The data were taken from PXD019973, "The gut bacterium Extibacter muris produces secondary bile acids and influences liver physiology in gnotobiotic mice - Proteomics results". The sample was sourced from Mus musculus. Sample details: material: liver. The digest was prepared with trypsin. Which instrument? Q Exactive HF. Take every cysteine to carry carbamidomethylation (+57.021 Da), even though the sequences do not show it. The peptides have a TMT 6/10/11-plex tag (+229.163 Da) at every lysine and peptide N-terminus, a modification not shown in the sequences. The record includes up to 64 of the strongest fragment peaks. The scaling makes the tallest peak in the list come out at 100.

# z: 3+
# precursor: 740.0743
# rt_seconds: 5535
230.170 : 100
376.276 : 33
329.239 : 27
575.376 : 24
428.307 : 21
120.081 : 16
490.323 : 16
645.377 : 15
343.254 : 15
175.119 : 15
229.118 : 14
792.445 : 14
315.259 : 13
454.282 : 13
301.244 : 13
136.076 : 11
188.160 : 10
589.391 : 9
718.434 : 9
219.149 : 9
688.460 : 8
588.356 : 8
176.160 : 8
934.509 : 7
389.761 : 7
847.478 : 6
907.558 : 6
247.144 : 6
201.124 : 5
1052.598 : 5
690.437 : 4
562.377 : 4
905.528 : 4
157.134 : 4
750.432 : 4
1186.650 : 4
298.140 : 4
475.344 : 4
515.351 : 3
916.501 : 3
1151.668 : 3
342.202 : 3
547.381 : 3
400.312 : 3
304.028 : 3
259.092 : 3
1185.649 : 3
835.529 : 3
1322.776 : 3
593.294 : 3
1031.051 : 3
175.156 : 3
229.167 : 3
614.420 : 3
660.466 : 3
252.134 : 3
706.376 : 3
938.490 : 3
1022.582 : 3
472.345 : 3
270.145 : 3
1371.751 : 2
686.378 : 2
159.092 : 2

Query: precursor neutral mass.
It is 2217.201 Da, since (m/z − 1.00728) × 3 gives that value.

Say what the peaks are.
y1 +R (175.119); y4++ +FVK (389.761); y5 +E (907.558); y5++ (454.282); y6 +D (1022.582); y7 +Y (1185.649); y9 +SV (1371.751); y9++ (686.378); y13++ (938.490); b1 +I (343.254); b2 +F (490.323); b3 +V (589.391); b4 +E (718.434); b5 +E (847.478); b6 +S (934.509); y2-NH3 (515.351); y3-NH3 (614.420); b6-H2O (916.501); a1 (315.259); a4 (690.437); F immonium (120.081); Y immonium (136.076); whole tag (230.170); y7 13C (1186.650)

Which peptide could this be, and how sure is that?
IFVEESVYDEFVKR
Assignment confidence: 99%
Probable co-eluting peptide: VVFIFGPDK (2+, m/z 740.45): y1 (376.276); b2 (428.307); b3 (575.376); y3 (588.356); y4 (645.377); b4 (688.460); y5 (792.445); b5 (835.529); y6 (905.528); y7 (1052.598); y8 (1151.668)